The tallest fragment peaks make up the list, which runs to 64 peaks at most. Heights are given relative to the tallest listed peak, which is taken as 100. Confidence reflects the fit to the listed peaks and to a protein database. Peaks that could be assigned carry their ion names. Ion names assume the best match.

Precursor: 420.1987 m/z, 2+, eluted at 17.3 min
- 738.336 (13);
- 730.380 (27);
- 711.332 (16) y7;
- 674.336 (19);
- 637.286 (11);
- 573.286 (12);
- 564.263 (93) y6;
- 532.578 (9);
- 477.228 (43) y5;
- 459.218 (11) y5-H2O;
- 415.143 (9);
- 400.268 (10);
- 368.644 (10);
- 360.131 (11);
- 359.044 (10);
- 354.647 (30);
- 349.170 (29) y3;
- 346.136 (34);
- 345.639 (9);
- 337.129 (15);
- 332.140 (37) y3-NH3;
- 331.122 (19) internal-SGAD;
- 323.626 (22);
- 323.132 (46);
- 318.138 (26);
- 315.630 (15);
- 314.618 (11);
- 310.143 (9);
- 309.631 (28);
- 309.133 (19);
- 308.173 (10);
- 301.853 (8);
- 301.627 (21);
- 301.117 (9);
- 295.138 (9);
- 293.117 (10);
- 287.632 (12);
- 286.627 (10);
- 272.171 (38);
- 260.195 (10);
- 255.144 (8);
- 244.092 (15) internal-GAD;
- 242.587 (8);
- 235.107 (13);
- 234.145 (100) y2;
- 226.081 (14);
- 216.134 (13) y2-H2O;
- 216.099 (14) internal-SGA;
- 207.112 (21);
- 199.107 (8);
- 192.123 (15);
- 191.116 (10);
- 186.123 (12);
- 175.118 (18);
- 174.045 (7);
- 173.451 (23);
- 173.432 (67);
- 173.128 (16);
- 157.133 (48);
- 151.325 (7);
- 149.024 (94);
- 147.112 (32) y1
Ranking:
1. GAFSGADSK | high, 99%
Modified residues: none | Theoretical neutral mass: 838.3821 Da | Protein: Transcriptional regulator, sigma-54-dependent (CD630_20920, Q188F9) | Location: 102-110 | Organism: Clostridioides difficile | Neutral mass: 838.383 Da | Order not shown by the fragments: G1-A2, G5-A6

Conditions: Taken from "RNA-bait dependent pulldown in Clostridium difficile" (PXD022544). Biological source: Clostridioides difficile 630. Protease: trypsin. The fragmentation method was HCD, and the measurements were made on Orbitrap Fusion.